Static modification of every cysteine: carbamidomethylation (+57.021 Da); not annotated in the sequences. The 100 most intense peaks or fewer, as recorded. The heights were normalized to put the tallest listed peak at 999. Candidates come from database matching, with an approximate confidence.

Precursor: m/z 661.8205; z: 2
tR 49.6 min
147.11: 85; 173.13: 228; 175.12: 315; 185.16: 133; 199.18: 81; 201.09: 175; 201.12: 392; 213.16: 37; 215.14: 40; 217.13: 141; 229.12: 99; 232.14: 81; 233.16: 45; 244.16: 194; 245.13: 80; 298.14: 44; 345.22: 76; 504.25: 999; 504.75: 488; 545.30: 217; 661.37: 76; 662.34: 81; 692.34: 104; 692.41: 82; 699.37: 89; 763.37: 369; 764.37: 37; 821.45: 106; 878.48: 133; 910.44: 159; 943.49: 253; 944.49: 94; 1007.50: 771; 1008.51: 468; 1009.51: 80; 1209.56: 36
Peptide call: ISDPFAM[Oxidation]AELGR, probability 90%
Mods: oxidation on M7
Elemental formula: C57H91N15O19S
Mass error: -5.4 ppm
Explained intensity: 83%
Bonds covered: 10 of 11
Labelled peaks:
a2: 173.13
y1: 175.12
int. AE: 201.09
b2: 201.12
int. PF-CO: 217.13
y2: 232.14
int. PF: 245.13
b3-H2O: 298.14
y3: 345.22
y9 2+: 504.25
y9 2+ isotope: 504.75
y5: 545.30
y6: 692.34
y7-CH4SO: 699.37
y7: 763.37
y7 isotope: 764.37
y8: 910.44
y9-CH4SO: 943.49
y9-CH4SO isotope: 944.49
y9: 1007.50
y9 isotope: 1008.51
y9 2nd isotope: 1009.51
y11: 1209.56

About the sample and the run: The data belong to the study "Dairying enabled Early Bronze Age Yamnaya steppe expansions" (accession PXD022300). Recorded for this sample: organism: Homo sapiens; material: dental calculus (ancient). Digestion enzyme: trypsin. MS instrument: Q Exactive HF.